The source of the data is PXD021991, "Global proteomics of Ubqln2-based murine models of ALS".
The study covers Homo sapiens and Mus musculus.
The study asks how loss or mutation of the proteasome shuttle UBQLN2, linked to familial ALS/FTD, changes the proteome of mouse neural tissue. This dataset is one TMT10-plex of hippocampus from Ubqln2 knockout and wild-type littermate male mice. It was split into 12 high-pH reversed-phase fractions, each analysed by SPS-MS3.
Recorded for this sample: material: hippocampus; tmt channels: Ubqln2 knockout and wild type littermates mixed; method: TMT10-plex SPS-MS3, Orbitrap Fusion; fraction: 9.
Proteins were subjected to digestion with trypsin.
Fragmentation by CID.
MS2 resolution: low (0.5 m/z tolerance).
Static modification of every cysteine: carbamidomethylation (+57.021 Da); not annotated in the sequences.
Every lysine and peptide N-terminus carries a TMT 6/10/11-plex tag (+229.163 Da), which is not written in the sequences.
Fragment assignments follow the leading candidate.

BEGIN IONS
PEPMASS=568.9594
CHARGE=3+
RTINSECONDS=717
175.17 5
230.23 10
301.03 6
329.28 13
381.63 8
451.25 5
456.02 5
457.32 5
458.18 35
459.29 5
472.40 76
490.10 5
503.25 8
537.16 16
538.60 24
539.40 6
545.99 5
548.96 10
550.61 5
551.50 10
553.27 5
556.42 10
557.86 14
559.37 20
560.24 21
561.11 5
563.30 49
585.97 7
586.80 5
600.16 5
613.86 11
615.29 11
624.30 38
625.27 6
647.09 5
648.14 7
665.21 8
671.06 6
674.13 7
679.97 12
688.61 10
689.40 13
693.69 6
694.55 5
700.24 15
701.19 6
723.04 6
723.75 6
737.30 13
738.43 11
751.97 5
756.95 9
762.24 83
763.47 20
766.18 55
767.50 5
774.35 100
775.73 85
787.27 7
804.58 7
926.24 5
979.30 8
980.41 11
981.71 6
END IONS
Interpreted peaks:
- 175.17: y1 +R
- 665.21: y6
- 762.24: y7 +P
- 381.63: y7²⁺
- 503.25: y9²⁺ +SR
- 560.24: y10²⁺ +N
- 624.30: y11²⁺ +Q
- 688.61: y12²⁺ +E
- 329.28: b1 +V
- 458.18: b2 +E
- 700.24: b4 +QN
- 787.27: b5 +S
- 472.40: b6²⁺ +R
- 613.86: b9²⁺ +PVS
- 693.69: b10²⁺ +C
- 737.30: b11²⁺ +S
- 766.18: b12²⁺ +G
- 615.29: y11-H2O²⁺
- 679.97: y12-H2O²⁺
- 756.95: b12-H2O²⁺
- 563.30: parent-H2O³⁺
- 459.29: b2 isotope
- 701.19: b4 isotope
Peptide: VEQNSRPVSCSGR
Estimated confidence: 99%
Theoretical neutral mass: 1703.8576 Da
Bonds covered: 11 of 12
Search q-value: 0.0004
Residues the ladder does not order: V8-S9